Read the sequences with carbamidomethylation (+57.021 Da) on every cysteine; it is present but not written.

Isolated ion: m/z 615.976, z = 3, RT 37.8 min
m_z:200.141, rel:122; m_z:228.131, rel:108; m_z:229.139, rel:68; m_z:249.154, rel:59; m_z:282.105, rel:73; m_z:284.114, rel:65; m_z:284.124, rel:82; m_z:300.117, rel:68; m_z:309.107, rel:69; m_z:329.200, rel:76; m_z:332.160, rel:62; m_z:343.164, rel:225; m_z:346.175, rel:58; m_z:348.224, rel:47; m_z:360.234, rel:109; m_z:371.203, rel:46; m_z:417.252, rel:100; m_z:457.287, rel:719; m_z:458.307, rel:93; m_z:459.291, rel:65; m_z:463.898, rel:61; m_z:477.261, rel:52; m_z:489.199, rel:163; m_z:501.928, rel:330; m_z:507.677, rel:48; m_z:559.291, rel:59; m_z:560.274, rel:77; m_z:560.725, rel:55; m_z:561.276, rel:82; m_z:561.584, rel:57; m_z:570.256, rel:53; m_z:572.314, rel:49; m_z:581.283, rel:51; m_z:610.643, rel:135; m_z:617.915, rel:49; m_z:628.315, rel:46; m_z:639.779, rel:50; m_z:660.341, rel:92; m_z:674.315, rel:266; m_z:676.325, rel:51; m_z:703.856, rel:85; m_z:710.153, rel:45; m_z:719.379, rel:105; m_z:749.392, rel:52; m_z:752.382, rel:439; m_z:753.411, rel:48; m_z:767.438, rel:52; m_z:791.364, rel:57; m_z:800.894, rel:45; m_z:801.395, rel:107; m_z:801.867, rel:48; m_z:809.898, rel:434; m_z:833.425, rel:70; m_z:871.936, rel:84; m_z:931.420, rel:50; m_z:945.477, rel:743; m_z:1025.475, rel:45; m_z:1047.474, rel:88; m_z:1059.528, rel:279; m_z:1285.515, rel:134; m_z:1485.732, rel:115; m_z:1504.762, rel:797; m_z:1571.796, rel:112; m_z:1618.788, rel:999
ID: NIDPSFLNPEFDPGRK
Reliability: secure
Runners-up: none close
Mods: none | Source protein: Putrescine-binding periplasmic protein (CCNA_03239, A0A0H3CBV6) | Location: 129-144 | Protein's organism: Caulobacter vibrioides | Observed mass: 1844.906 Da
Assignments:
m_z:200.141, rel:122, annotation:a2; m_z:228.131, rel:108, annotation:b2; m_z:229.139, rel:68, annotation:?; m_z:249.154, rel:59, annotation:?; m_z:282.105, rel:73, annotation:?; m_z:284.114, rel:65, annotation:?; m_z:284.124, rel:82, annotation:?; m_z:300.117, rel:68, annotation:internal DPS; m_z:309.107, rel:69, annotation:?; m_z:329.200, rel:76, annotation:?; m_z:332.160, rel:62, annotation:internal PSF; m_z:343.164, rel:225, annotation:b3; m_z:346.175, rel:58, annotation:?; m_z:348.224, rel:47, annotation:?; m_z:360.234, rel:109, annotation:y3; m_z:371.203, rel:46, annotation:?; m_z:417.252, rel:100, annotation:?; m_z:457.287, rel:719, annotation:y4; m_z:458.307, rel:93, annotation:?; m_z:459.291, rel:65, annotation:?; m_z:463.898, rel:61, annotation:?; m_z:477.261, rel:52, annotation:?; m_z:489.199, rel:163, annotation:internal PEFD; m_z:501.928, rel:330, annotation:y13³⁺; m_z:507.677, rel:48, annotation:?; m_z:559.291, rel:59, annotation:internal PSFLN; m_z:560.274, rel:77, annotation:?; m_z:560.725, rel:55, annotation:?; m_z:561.276, rel:82, annotation:?; m_z:561.584, rel:57, annotation:?; m_z:570.256, rel:53, annotation:?; m_z:572.314, rel:49, annotation:y5; m_z:581.283, rel:51, annotation:?; m_z:610.643, rel:135, annotation:?; m_z:617.915, rel:49, annotation:?; m_z:628.315, rel:46, annotation:?; m_z:639.779, rel:50, annotation:?; m_z:660.341, rel:92, annotation:y11²⁺; m_z:674.315, rel:266, annotation:b6; m_z:676.325, rel:51, annotation:?; m_z:703.856, rel:85, annotation:y12²⁺; m_z:710.153, rel:45, annotation:?; m_z:719.379, rel:105, annotation:y6; m_z:749.392, rel:52, annotation:?; m_z:752.382, rel:439, annotation:y13²⁺; m_z:753.411, rel:48, annotation:?; m_z:767.438, rel:52, annotation:?; m_z:791.364, rel:57, annotation:?; m_z:800.894, rel:45, annotation:y14-H2O²⁺; m_z:801.395, rel:107, annotation:?; m_z:801.867, rel:48, annotation:?; m_z:809.898, rel:434, annotation:y14²⁺; m_z:833.425, rel:70, annotation:?; m_z:871.936, rel:84, annotation:?; m_z:931.420, rel:50, annotation:?; m_z:945.477, rel:743, annotation:y8; m_z:1025.475, rel:45, annotation:?; m_z:1047.474, rel:88, annotation:?; m_z:1059.528, rel:279, annotation:y9; m_z:1285.515, rel:134, annotation:?; m_z:1485.732, rel:115, annotation:y13-H2O; m_z:1504.762, rel:797, annotation:?; m_z:1571.796, rel:112, annotation:?; m_z:1618.788, rel:999, annotation:y14

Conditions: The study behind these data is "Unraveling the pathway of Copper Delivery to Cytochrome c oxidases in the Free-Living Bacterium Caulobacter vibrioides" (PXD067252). The sample was taken from Caulobacter vibrioides NA1000. Experimental condition: strain: NA1000; material: whole cells. Digested with trypsin. The experiment used timsTOF Pro as its mass spectrometer.